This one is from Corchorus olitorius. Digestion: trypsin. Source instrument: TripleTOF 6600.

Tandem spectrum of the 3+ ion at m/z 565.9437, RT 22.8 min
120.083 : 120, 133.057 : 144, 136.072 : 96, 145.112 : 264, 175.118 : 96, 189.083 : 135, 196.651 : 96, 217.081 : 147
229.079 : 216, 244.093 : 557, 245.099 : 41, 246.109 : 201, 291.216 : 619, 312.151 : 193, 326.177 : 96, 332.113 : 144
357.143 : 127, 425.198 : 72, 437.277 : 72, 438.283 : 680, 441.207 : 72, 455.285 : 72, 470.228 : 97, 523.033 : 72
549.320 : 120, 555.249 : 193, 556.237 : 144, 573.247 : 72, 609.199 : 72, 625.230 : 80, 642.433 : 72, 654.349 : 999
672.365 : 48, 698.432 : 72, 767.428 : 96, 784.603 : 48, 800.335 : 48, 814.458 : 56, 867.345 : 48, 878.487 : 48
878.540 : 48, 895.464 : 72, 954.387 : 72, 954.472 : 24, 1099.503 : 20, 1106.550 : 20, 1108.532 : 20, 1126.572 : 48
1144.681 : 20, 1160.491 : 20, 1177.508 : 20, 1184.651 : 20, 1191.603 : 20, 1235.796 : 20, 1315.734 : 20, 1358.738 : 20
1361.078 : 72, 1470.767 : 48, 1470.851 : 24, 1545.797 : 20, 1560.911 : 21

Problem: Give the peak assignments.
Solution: 120.083: immonium F; 145.112: intact tag; 189.083: TD-CO internal; 217.081: TD internal; 229.079: b2; 244.093: DQ internal; 245.099: DQ internal isotope; 291.216: y1; 332.113: TDD internal; 357.143: b3; 438.283: y2; 470.228: b4; 549.320: y3-H2O; 654.349: y4; 767.428: y5; 878.487: y6-NH3; 1108.532: y8-NH3

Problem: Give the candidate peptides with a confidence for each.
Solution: [Acetyl]-ADQLTDDQISEFK[iTRAQ4plex]
Est. probability: 0.99
Could also be: -